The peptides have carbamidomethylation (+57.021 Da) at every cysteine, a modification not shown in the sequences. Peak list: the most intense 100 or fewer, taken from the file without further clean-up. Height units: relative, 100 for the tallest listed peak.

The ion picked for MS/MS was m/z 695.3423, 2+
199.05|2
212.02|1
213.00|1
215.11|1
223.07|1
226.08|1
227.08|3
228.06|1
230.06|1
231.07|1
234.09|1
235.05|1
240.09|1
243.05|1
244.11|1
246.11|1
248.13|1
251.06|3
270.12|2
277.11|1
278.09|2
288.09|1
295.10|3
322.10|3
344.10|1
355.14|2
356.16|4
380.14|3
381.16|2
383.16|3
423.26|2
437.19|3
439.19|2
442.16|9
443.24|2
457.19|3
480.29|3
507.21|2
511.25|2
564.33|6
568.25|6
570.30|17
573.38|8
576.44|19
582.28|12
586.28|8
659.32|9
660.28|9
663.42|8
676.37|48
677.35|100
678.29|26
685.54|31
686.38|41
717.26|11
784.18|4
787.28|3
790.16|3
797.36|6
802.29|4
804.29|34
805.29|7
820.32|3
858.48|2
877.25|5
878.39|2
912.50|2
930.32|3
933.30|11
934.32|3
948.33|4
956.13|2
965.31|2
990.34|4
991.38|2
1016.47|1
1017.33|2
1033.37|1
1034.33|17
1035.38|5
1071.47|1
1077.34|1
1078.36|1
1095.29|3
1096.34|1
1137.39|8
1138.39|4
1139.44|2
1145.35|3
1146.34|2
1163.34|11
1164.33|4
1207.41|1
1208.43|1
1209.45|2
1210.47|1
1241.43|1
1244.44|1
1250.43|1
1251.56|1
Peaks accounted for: 295.10 -> y2, 442.16 -> y3, 570.30 -> y4, 717.26 -> y5, 804.29 -> y6, 933.30 -> y7, 1034.33 -> y8, 1163.34 -> y9, 582.28 -> y9^2+, 227.08 -> b2, 356.16 -> b3, 457.19 -> b4, 586.28 -> b5, 820.32 -> b7, 948.33 -> b8, 1095.29 -> b9, 278.09 -> y2-NH3, 787.28 -> y6-NH3, 1145.35 -> y9-H2O, 439.19 -> b4-H2O, 568.25 -> b5-H2O, 802.29 -> b7-H2O, 930.32 -> b8-H2O, 686.38 -> precursor-H2O^2+, 443.24 -> y3 M+1, 805.29 -> y6 M+1, 934.32 -> y7 M+1, 1035.38 -> y8 M+1, 1096.34 -> b9 M+1, 1164.33 -> y9 M+1
Matches: {"LLETESFQM(ox)NR(+6)": "near certain, 99%"}
Modifications: oxidation on M9 and a heavy SILAC label on R11 | Bond coverage: 8 of 10 | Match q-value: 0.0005 | Protein's organism: Homo sapiens

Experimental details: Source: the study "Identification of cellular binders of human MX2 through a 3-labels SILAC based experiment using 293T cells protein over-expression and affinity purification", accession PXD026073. The sample is from Homo sapiens. Recorded for this sample: strain: 293T; material: cell lysate; extract: streptavidin affinity purification. Protease: trypsin. Instrument used: LTQ Orbitrap Velos. Expect fragment mass errors of up to 0.5 m/z.